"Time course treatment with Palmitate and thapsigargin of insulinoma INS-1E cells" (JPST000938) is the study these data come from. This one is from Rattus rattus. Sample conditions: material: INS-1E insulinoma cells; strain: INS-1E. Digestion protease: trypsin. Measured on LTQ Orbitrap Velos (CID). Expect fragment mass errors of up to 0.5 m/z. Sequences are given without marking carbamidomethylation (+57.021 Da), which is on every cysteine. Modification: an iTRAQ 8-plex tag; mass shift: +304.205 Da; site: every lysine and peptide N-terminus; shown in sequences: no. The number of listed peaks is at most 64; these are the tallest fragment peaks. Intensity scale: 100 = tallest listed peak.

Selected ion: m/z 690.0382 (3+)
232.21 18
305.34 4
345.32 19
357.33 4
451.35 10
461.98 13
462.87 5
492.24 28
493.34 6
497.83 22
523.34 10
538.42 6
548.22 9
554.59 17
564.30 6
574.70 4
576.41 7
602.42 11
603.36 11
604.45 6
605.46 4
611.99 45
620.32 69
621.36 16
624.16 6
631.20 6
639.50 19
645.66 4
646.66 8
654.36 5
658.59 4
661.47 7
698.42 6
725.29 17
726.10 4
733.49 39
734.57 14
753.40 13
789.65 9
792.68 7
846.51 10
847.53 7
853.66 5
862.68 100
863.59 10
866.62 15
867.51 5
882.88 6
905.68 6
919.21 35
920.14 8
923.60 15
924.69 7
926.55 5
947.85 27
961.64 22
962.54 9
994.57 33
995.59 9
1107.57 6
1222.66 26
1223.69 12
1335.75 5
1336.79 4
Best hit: W[+31.9898]TELGALDILQM[+15.9949]LGR, probable, 90%
Mods: dioxidation on W1 and oxidation on M12 | Chemical formula: C84[13C]7H150N23[15N]O28S | Monoisotopic mass: 2067.0977 Da | Precursor mass error: -2.4 ppm | Bond coverage: 13 of 14 | Stretches of unproven order: T2-E3
Peak identities:
- y2 +GR, 232.21
- y3 +L, 345.32
- y4 +M[+15.9949], 492.24
- y5 +Q, 620.32
- y6 +L, 733.49
- y7 +I, 846.51
- y8 +D, 961.64
- y12^2, 658.59
- b1 +W[+31.9898], 523.34
- b3 +TE, 753.40
- b4 +L, 866.62
- b5 +G, 923.60
- b6 +A, 994.57
- b6^2, 497.83
- b7 +L, 1107.57
- b7^2, 554.59
- b8 +D, 1222.66
- b8^2, 611.99
- b9 +I, 1335.75
- b12^2 +LQM[+15.9949], 862.68
- b13^2 +L, 919.21
- b14^2 +G, 947.85
- b12-H2O^2, 853.66
- b10^2 or a3, 725.29
- y4 iso1, 493.34
- y5 iso1, 621.36
- y6 iso1, 734.57
- y7 iso1, 847.53
- b4 iso1, 867.51
- b5 iso1, 924.69
- y8 iso1, 962.54
- b6 iso1, 995.59
- b8 iso1, 1223.69
- b9 iso1, 1336.79